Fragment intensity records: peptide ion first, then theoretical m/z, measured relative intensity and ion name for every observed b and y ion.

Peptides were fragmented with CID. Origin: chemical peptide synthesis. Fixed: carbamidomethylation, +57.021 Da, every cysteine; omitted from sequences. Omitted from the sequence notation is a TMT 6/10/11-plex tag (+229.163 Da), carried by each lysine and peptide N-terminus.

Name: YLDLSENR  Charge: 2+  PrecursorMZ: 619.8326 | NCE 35
[175.119,3] y1
[289.162,99] y2
[367.177,2] y6^2
[393.234,53] b1
[418.204,4] y3
[505.237,12] y4
[506.318,53] b2
[621.345,3] b3
[733.348,17] y6
[734.429,31] b4
[821.461,26] b5
[846.432,28] y7
[950.503,100] b6
[1064.546,19] b7

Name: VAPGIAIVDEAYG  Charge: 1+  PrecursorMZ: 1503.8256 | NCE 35
[554.350,7] b4
[667.434,27] b5
[738.471,40] b6
[851.555,49] b7
[950.624,37] b8
[1065.651,100] b9
[1104.557,25] y11
[1175.594,12] y12
[1194.693,64] b10
[1265.730,78] b11
[1428.794,66] b12

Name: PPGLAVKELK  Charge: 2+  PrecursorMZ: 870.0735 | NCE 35
[376.276,100] y1
[424.276,1] b2
[481.297,15] b3
[489.360,45] y2
[537.868,5] y5^2
[561.376,13] b7^2
[573.387,9] y6^2
[594.381,26] b4
[618.402,34] y3
[625.897,55] b8^2
[629.929,9] y7^2
[658.439,5] y8^2
[665.418,42] b5
[682.439,44] b9^2
[706.966,10] y9^2
[764.487,36] b6
[975.660,50] y4
[1074.729,39] y5
[1121.745,28] b7
[1145.766,51] y6
[1250.787,59] b8
[1258.850,9] y7
[1315.871,13] y8
[1363.871,58] b9
[1412.924,77] y9

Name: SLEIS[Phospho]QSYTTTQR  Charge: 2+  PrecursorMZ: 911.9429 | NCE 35
[303.178,5] y2
[317.202,40] b1
[404.225,11] y3
[430.286,66] b2
[492.741,2] y8^2
[505.273,25] y4
[559.329,100] b3
[606.321,42] y5
[632.782,5] y10^2
[672.413,55] b4
[697.303,7] y11^2
[753.845,11] y12^2
[769.384,37] y6
[839.411,25] b5
[856.416,70] y7
[967.470,14] b6
[984.474,75] y8
[1054.502,26] b7
[1151.473,33] y9
[1217.565,1] b8
[1264.557,16] y10
[1318.613,2] b9
[1506.684,4] y12
[1648.767,13] b12

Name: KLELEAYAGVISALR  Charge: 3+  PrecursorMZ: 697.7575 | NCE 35
[280.182,8] y5^2
[288.203,2] y2
[294.218,8] b1^2
[329.716,1] y6^2
[350.760,10] b2^2
[358.227,2] y7^2
[359.240,4] y3
[393.745,3] y8^2
[415.281,99] b3^2
[446.272,12] y4
[471.823,21] b4^2
[475.277,8] y9^2
[510.795,1] y10^2
[536.344,100] b5^2
[559.356,29] y5
[571.863,100] b6^2
[575.317,2] y11^2
[587.428,9] b1
[631.859,5] y12^2
[653.395,78] b7^2
[658.425,16] y6
[688.913,14] b8^2
[700.512,3] b2
[715.446,72] y7
[717.424,68] b9^2
[752.922,16] y14^2
[766.958,68] b10^2
[786.483,66] y8
[823.500,23] b11^2
[829.555,11] b3
[867.016,5] b12^2
[902.535,4] b13^2
[942.639,4] b4
[949.547,44] y9
[959.077,15] b14^2
[1020.584,37] y10
[1071.681,7] b5
[1142.719,8] b6
[1149.626,16] y11
[1262.710,14] y12
[1305.782,2] b7
[1391.753,3] y13
[1433.840,1] b9
[1504.837,4] y14